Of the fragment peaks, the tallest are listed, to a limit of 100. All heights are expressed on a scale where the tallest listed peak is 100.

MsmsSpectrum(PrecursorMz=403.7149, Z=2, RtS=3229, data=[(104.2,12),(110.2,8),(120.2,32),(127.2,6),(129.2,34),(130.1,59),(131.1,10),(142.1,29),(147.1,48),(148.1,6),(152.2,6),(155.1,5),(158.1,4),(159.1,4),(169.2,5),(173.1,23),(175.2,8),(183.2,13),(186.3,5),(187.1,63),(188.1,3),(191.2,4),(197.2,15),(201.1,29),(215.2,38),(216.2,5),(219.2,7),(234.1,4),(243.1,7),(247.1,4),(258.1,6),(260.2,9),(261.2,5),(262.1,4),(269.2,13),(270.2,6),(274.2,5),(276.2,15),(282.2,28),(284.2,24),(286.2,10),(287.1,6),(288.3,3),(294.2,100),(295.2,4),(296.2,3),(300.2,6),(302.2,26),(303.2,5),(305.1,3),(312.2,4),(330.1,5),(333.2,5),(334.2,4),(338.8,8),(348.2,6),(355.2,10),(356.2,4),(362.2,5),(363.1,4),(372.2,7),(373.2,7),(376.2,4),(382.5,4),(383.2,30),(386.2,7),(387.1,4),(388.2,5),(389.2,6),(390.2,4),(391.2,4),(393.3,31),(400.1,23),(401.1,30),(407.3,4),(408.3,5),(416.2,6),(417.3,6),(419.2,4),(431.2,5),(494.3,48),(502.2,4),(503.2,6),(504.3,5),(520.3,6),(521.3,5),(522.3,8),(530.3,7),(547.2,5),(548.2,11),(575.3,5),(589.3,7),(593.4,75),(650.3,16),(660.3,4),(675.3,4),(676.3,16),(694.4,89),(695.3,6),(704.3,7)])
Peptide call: [Delta:H(2)C(2)]-MGANFLK
Posterior probability: 80%
Alternative assignments: none of these (prob. 20%)
Fragment ions: 104.2 (immonium M), 120.2 (immonium F), 129.2 (y1-H2O), 130.1 (a1), 147.1 (y1), 158.1 (b1), 187.1 (a2), 197.2 (b2-H2O), 215.2 (b2), 258.1 (a3), 260.2 (y2), 286.2 (b3), 400.1 (b4), 407.3 (y3), 547.2 (b5), 660.3 (b6)

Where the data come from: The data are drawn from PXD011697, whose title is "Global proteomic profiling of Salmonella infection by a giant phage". The material is from Salmonella phage SPN3US. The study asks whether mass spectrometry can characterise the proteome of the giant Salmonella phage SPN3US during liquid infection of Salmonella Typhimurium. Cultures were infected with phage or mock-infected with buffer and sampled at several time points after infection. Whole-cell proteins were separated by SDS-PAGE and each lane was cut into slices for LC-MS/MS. Sample conditions: material: cells; medium: M9CA medium with glucose. Proteolytic enzyme: trypsin. Recorded on Orbitrap Fusion Lumos. Fragment m/z values are accurate only to about 0.5.